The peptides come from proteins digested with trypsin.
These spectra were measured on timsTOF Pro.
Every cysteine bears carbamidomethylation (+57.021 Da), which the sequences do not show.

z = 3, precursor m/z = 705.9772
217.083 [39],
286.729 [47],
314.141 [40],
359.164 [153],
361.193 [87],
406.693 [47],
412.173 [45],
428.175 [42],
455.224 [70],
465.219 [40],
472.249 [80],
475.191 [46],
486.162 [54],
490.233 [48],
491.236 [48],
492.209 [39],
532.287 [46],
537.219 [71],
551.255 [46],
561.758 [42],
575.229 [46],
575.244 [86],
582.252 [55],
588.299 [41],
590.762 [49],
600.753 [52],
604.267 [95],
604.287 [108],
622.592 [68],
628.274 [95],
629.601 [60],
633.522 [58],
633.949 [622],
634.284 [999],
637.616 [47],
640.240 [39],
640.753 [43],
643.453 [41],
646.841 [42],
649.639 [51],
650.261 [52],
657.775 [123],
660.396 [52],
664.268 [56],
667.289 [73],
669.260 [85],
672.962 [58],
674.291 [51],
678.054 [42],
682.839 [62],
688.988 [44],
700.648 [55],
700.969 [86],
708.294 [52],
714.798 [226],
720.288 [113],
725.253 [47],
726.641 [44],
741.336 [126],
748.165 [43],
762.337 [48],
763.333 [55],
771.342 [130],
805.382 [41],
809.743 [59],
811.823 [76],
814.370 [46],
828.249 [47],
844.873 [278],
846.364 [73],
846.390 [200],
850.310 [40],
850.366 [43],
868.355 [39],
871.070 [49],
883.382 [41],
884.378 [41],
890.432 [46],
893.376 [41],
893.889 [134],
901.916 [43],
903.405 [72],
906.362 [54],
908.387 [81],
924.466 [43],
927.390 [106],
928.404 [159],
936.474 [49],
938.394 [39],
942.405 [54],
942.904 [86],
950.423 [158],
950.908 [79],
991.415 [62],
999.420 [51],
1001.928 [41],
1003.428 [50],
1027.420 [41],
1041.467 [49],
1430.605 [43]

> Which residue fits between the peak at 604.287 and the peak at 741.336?
The residue mass of histidine (H) is 137.059, which matches the gap of 137.049.

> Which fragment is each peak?
b2 = 217.083; y2 = 361.193; y6(2+) = 406.693; b4 = 428.175; internal-PNFI = 472.249; y3 = 490.233; b5 = 575.244; y9(2+) = 600.753; y4 = 604.287; y15(3+) = 633.949; y15(3+) iso1 = 634.284; y10(2+) = 657.775; y11(2+) = 714.798; y5 = 741.336; y12-18(2+) = 762.337; y12(2+) = 771.342; y13(2+) = 844.873; y14-17(2+) = 893.376; y14(2+) = 901.916; y7 = 927.390; y15(2+) = 950.423; y16-17(2+) = 999.420

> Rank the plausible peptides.
1. TDPNFINNCLDAHNEWR [0.99]